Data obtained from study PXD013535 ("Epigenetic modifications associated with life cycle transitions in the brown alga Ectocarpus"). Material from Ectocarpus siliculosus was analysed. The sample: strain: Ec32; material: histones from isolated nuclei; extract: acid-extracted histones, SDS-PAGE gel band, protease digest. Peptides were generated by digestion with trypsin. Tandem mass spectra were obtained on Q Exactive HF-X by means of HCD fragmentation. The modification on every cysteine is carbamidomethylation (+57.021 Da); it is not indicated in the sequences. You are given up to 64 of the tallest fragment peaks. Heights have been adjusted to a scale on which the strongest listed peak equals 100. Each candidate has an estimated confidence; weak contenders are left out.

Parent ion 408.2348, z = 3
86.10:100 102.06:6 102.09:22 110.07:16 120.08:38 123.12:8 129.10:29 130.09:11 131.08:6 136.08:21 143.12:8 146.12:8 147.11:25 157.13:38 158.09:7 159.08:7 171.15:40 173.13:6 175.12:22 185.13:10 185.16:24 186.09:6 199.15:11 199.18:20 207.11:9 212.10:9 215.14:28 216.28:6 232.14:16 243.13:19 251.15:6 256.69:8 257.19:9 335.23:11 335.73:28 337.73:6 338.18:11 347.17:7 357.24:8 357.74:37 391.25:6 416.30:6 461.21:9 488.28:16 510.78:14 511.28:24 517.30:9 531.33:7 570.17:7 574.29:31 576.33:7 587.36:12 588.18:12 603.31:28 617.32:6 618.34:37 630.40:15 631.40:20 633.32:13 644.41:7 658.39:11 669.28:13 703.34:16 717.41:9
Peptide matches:
1) ALQEHIDKLR - high, 99%
Precursor error: -0.3 ppm; Intensity explained: 25%; Backbone bonds with an ion: 6 of 9; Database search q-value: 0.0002; Protein: fructose-bisphosphatase (Esi_0062_0104, D8LR64); Protein positions: 228-237; Protein's organism: Ectocarpus siliculosus; Residues the ladder does not order: Q3-H5, K8-L9
What each peak is: 86.10: imm. L/I | 157.13: a2 | 511.28: y8-NH3++ | 175.12: y1 | 110.07: imm. H | 510.78: y8-H2O++ | 185.13: b2 | 158.09: y1-NH3 | 531.33: y4 | 576.33: y9++ | 644.41: y5 | 102.06: imm. E | 416.30: y3